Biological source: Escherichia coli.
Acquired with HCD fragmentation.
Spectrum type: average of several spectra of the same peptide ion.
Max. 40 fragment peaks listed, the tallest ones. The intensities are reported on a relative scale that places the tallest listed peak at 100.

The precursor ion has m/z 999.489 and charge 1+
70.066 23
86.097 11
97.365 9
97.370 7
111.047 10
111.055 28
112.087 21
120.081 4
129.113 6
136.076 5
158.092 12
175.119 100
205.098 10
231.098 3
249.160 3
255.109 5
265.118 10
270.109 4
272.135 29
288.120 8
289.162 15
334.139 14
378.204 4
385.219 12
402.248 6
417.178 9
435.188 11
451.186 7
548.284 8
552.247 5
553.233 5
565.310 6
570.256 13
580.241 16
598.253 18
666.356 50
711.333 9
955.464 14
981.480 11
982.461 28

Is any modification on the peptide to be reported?
None.

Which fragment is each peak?
y1 = 175.119; y2 = 289.162; y3 = 402.248; y4 = 565.310; y5 = 666.356; b2 = 205.098; b3 = 334.139; b4 = 435.188; b5 = 598.253; b6 = 711.333; y4-NH3 = 548.284; b4-H2O = 417.178; b5-H2O = 580.241; a5 = 570.256; precursor-H2O = 981.480; precursor-NH3 = 982.461; internal ET = 231.098; internal TY = 265.118; internal GET-H2O = 270.109; internal GET = 288.120; internal TYI = 378.204; internal GETY = 451.186; imm L/I = 86.097; imm R-NH3 = 112.087; imm F = 120.081; imm R = 129.113; imm Y = 136.076

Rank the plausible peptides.
1. FGETYINR | 99%